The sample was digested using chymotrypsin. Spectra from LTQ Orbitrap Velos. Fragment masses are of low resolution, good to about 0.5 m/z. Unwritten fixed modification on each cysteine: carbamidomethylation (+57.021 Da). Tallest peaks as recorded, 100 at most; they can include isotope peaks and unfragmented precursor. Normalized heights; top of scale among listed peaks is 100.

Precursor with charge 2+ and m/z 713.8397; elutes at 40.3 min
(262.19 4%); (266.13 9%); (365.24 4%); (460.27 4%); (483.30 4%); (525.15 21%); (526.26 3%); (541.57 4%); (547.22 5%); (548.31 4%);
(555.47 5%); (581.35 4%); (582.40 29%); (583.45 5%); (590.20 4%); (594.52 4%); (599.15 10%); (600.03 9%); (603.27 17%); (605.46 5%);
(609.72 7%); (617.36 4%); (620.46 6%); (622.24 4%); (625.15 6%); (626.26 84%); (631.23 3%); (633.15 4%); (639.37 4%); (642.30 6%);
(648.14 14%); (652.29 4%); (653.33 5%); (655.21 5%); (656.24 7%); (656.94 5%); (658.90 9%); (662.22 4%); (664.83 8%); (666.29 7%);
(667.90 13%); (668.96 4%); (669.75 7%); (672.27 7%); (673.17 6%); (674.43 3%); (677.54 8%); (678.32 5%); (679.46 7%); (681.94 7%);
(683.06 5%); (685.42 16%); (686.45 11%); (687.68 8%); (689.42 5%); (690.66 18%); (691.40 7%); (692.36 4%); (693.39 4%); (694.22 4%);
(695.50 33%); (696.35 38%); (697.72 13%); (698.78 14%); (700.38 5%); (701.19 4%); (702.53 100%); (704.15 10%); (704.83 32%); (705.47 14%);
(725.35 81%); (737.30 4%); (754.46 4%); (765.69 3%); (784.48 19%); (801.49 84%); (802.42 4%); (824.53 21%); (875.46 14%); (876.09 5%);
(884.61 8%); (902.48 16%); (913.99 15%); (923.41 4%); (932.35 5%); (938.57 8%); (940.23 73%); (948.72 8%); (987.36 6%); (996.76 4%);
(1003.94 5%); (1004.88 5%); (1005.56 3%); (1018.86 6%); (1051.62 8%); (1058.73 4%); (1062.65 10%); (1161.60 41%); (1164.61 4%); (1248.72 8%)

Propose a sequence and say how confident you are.
IDFLNVVTCVSC - 99%

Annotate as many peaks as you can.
{"266.13": "y2", "365.24": "y3", "525.15": "y4", "626.26": "y5", "725.35": "y6", "824.53": "y7", "938.57": "y8", "1051.62": "y9", "603.27": "b5", "702.53": "b6", "801.49": "b7", "902.48": "b8", "1062.65": "b9", "1161.60": "b10", "1248.72": "b11", "685.42": "b6-NH3", "784.48": "b7-NH3", "884.61": "b8-H2O", "704.83": "precursor-H2O(2+)", "526.26": "y4 isotope", "802.42": "b7 isotope"}

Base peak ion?
m/z: 702.53 | Ion: b6 | Description: the first 6 residues (IDFLNV), charge 1+